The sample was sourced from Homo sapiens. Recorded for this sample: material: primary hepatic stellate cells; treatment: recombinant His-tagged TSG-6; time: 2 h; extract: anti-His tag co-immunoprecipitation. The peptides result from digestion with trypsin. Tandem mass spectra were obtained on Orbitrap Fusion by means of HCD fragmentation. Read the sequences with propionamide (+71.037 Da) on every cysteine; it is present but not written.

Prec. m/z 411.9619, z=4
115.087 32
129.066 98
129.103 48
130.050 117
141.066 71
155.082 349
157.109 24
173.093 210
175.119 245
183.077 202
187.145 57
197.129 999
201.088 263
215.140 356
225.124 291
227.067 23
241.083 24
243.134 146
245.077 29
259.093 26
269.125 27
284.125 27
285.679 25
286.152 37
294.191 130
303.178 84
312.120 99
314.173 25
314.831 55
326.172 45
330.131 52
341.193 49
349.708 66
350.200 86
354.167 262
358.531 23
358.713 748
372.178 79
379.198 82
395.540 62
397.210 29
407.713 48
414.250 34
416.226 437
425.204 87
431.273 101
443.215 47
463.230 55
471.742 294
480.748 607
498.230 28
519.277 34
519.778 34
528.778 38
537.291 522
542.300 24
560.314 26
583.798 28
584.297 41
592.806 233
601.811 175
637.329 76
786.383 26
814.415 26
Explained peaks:
y1 +R: 175.119
y2 +Q: 303.178
y3 +K: 431.273
y4^2 +R: 294.191
y5^2 +E: 358.713
y6^2 +D: 416.226
y7^2 +E: 480.748
y8^2 +L: 537.291
y8^3: 358.531
y9^2 +E: 601.811
y10^2 +A: 637.329
b2 +EL: 243.134
b3 +E: 372.178
b4 +A: 443.215
y1-H2O: 157.109
y2-NH3: 286.152
y3-NH3: 414.250
y4-NH3^2: 285.679
y5-H2O^2: 349.708
y5-NH3^2: 350.200
y6-NH3: 814.415
y6-NH3^2: 407.713
y7-H2O^2: 471.742
y8-NH3^2: 528.778
y9-H2O^2: 592.806
b2-H2O: 225.124
b3-H2O: 354.167
b4-H2O: 425.204
a2: 215.140
internal EA-CO: 173.093
internal EA-H2O: 183.077
internal EA: 201.088
internal ED-H2O: 227.067
internal ED: 245.077
internal EAE-H2O: 312.120
internal LEA: 314.173
internal EAE: 330.131
Top hit: ELEAELEDERKQR (prob. 0.99)
Formula: C67H113N21O27 | Theoretical neutral mass: 1643.8115 Da | Matched intensity: 71% | Cleavages seen: 11 of 12 | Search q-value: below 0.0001 | From protein: Myosin-10 (MYH10, P35580) | Species: Homo sapiens